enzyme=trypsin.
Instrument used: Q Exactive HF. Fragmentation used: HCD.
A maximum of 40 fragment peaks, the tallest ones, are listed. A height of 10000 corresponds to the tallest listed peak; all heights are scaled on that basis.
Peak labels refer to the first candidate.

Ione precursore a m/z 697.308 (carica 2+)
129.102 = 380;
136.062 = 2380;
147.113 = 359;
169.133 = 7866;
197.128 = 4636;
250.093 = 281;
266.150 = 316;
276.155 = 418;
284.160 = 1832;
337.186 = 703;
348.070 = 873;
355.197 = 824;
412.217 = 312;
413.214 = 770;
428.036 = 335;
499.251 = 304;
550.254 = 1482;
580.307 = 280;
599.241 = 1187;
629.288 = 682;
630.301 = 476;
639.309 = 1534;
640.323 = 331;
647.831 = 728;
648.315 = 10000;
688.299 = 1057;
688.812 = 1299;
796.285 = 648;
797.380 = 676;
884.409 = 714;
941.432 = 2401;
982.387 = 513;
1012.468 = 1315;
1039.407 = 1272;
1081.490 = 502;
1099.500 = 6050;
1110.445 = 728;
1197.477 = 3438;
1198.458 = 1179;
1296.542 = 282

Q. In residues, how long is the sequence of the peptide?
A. Its length is 13 residues.

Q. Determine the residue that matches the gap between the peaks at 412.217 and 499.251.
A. A difference of 87.034 is observed; it matches serine (S), residue mass 87.032.

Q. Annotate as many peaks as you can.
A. 147.11 y1, 276.16 y2, 413.21 y3, 629.29 y5, 796.29 y6, 982.39 y8, 1039.41 y9, 1110.45 y10, 1197.48 y11, 599.24 y11^2, 1296.54 y12, 197.13 b2, 284.16 b3, 355.20 b4, 412.22 b5, 499.25 b6, 129.10 y1-H2O, 797.38 y7-H3PO4, 884.41 y8-H3PO4, 941.43 y9-H3PO4, 1012.47 y10-H3PO4, 1099.50 y11-H3PO4, 550.25 y11-H3PO4^2, 266.15 b3-H2O, 337.19 b4-H2O, 580.31 b7-H2O, 169.13 a2, 648.32 parent-H3PO4^2, 688.30 parent-H2O^2

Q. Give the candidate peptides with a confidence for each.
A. PVSAGSVS[Phospho]SEHEK - 95%